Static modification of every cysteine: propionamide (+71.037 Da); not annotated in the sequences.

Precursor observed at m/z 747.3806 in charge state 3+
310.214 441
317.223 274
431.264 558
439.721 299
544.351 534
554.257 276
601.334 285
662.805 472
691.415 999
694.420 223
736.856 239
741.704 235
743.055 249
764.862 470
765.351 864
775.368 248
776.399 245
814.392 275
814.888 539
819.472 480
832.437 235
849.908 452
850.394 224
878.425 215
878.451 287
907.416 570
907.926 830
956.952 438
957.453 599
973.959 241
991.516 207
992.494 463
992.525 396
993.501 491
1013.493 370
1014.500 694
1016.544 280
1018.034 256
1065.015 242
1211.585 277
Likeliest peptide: LTIVDAVGFGDQINKDESYR (prob. 0.90)
PTMs: none
Precursor mass error: +3.5 ppm
Matched intensity: 30%
Bonds covered: 8 of 19
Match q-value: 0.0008
Neutral mass: 2239.120 Da
Stretches of unproven order: L1-T2, G8-F9, G10-D16, E17-R20
Annotated peaks: 310.214 = b3-H2O, 554.257 = y4, 662.805 = y11++, 694.420 = b7-H2O, 741.704 = prec-NH3+++, 764.862 = y13++, 814.392 = y14++, 849.908 = y15++, 907.416 = y16++, 956.952 = y17++, 957.453 = y17++ iso1, 1013.493 = y18++

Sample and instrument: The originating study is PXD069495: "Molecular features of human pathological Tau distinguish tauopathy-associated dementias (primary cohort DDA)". The sample derives from Homo sapiens. The sample: material: cerebral cortex; clinical group: chronic traumatic encephalopathy; extract: sarkosyl-insoluble fraction. Digested with trypsin. Acquisition instrument: timsTOF Pro.